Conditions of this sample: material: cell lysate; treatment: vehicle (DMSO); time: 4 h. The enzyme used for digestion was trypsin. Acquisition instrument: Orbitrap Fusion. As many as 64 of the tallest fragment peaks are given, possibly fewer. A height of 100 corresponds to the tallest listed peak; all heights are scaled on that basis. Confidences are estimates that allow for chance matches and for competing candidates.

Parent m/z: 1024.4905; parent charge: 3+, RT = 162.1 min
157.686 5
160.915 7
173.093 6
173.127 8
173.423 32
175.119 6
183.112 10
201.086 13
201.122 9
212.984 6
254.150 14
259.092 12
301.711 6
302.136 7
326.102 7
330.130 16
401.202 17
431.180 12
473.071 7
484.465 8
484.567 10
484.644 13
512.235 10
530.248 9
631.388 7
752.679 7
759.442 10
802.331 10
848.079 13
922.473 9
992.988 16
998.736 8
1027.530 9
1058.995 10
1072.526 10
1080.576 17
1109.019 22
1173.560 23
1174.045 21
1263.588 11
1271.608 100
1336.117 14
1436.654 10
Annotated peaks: 175.119 [y1], 631.388 [y5], 759.442 [y6], 1080.576 [y9], 992.988 [y17(2+)], 1109.019 [y19(2+)], 1173.560 [y20(2+)], 1271.608 [y22(2+)], 1336.117 [y23(2+)], 201.122 [b2], 401.202 [b4], 530.248 [b5], 183.112 [b2-18], 254.150 [b3-18], 512.235 [b5-18], 173.127 [a2], 173.093 [int TA], 201.086 [int AE], 259.092 [int EE], 302.136 [int TAE], 330.130 [int AEE]
Ranking:
#1 VTAEEPVETMEDFAAELEASYQTLNKR (0.90)
Calculated mass: 3070.4441 Da
Error: +1.8 ppm
Explained intensity: 60%
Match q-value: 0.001
Observed mass: 3070.450 Da